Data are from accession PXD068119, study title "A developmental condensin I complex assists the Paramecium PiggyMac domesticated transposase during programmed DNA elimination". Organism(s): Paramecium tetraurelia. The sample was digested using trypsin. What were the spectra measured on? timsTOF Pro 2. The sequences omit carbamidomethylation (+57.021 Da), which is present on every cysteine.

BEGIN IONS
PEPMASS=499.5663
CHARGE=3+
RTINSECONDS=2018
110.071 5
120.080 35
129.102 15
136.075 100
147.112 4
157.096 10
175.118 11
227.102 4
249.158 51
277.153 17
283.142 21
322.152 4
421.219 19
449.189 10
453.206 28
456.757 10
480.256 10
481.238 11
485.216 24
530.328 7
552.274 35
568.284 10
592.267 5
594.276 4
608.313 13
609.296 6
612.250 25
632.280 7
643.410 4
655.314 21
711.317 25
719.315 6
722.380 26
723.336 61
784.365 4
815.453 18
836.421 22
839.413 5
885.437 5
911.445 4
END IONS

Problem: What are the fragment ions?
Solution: 175.118 y_1 +R; 322.152 y_2 +M(+15.99); 485.216 y_3 +Y; 632.280 y_4 +F; 719.315 y_5 +S; 453.206 b_4; 552.274 b_5 +V; 421.219 y_3-CH4SO; 568.284 y_4-CH4SO; 655.314 y_5-CH4SO; 110.071 imm(H); 120.080 imm(F); 136.075 imm(Y)

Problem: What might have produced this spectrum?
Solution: SVHEVPESFYM(+15.99)R (99%)

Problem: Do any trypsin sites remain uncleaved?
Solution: Missed cleavages: none.